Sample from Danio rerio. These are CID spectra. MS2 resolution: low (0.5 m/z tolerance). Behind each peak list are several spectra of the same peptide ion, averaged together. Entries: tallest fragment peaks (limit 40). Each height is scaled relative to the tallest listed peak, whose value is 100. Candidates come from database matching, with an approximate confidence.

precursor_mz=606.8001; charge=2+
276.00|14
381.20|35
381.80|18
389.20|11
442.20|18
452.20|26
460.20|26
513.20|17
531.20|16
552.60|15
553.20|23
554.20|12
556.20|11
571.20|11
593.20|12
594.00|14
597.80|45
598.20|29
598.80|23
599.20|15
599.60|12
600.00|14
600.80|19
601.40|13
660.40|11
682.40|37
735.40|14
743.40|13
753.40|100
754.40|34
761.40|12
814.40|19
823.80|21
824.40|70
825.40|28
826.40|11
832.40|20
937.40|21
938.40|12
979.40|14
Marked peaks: 753.40 y7; 824.40 y8; 597.80 precursor-H2O 2+; 682.40 y6; 381.20 y3; 754.40 y7 isotope; 825.40 y8 isotope; 460.20 b5; 452.20 y4; 553.20 y5; 937.40 y9; 832.40 b9; 814.40 b9-H2O; 442.20 b5-H2O; 513.20 b6-H2O; 531.20 b6; 979.40 b10; 276.00 b3; 743.40 b8-H2O; 938.40 y9 isotope; 761.40 b8; 660.40 b7; 389.20 b4
Best candidate: SGMLAAETAFSK
Confidence in the match: near certain, 99%
Modifications: none
Elemental formula: C52H85N13O18S
Stretches of unproven order: S1-M3, S11-K12